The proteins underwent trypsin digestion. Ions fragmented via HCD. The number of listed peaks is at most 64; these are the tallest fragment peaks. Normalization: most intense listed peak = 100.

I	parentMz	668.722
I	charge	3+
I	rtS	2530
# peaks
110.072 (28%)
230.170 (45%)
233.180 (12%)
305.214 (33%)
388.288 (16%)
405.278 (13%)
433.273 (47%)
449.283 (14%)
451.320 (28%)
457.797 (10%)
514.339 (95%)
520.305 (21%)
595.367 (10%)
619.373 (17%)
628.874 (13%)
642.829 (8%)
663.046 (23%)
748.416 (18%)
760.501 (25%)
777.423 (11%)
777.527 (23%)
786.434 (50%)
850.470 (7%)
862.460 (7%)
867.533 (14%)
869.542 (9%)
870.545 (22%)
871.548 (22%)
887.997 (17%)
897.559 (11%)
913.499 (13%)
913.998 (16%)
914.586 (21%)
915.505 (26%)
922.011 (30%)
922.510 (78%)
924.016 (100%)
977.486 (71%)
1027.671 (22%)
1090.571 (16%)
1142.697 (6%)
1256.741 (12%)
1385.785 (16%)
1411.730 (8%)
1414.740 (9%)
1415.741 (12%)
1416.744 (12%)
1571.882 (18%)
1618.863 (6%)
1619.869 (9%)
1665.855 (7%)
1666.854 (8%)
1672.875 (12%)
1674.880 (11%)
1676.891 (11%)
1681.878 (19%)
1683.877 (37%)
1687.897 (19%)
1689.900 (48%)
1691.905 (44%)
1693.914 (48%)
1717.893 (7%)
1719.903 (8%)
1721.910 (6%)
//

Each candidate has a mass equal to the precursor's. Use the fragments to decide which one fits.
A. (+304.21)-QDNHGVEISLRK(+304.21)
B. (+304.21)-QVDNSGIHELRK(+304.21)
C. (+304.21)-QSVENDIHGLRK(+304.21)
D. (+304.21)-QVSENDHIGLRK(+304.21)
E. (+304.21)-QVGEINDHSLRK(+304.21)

Option: C; peptide: (+304.21)-QSVENDIHGLRK(+304.21). b and y ions that find a matching peak: 6 for A, 6 for B, 20 for C, 17 for D and 6 for E.

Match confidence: confident, 99%
Ion assignments: imm H 110.072, intact tag 305.214, a1 405.278, b1 433.273, y5-NH3++ 449.283, y1 451.320, y5++ 457.797, y6++ 514.339, b2 520.305, b3 619.373, y8++ 628.874, b9++ 642.829, parent-NH3+++ 663.046, b4 748.416, y4-NH3 760.501, b11++ 777.423, y4 777.527, b5 862.460, y5-NH3 897.559, y5 914.586, b6 977.486, y6 1027.671, b7 1090.571, y7 1142.697, y8 1256.741, y9 1385.785, y11 1571.882